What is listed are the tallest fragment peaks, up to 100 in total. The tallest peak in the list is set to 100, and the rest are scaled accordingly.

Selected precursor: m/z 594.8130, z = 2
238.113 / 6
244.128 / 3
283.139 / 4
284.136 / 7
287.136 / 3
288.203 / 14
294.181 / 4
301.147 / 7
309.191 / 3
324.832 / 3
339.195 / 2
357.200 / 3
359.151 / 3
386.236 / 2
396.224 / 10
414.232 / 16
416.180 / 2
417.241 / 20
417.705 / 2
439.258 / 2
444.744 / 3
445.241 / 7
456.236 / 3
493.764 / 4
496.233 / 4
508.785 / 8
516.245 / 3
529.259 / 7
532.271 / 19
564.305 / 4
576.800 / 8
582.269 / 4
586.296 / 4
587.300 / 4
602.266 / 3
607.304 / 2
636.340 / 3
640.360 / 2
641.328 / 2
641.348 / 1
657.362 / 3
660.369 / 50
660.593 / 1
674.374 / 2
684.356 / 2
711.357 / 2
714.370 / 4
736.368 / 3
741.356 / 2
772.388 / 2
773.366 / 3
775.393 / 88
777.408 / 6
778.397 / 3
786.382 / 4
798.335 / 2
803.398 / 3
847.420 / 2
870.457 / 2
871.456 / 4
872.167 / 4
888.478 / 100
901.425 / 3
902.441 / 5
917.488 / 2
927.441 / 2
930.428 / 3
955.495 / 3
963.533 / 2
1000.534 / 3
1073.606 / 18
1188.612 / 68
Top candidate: DGKLDKDEIR, 0.99
PTMs: none
Elemental formula: C49H85N15O19
Theoretical neutral mass: 1187.6146 Da
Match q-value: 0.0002
Species: Mus musculus
Stretches of unproven order: I9-R10
Matched peaks: 244.128 int. DK, 283.139 b3-H2O, 288.203 y2, 301.147 b3, 396.224 b4-H2O, 414.232 b4, 417.241 y3, 444.744 y7++, 508.785 y8++, 529.259 b5, 532.271 y4, 586.296 precursor-NH3++, 657.362 b6, 660.369 y5, 772.388 b7, 775.393 y6, 870.457 y7-H2O, 871.456 y7-NH3, 888.478 y7, 901.425 b8, 1073.606 y9

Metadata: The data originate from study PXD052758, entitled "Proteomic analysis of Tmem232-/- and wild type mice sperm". organism=Mus musculus. Recorded for this sample: material: sperm from caudal epididymis; time: 8 weeks old; multiplexed genotypes: Tmem232 knockout and wild type. The digest was prepared with trypsin. Which instrument? timsTOF Pro. Processing: isotope clusters collapsed and converted to charge 1; other peaks left as measured.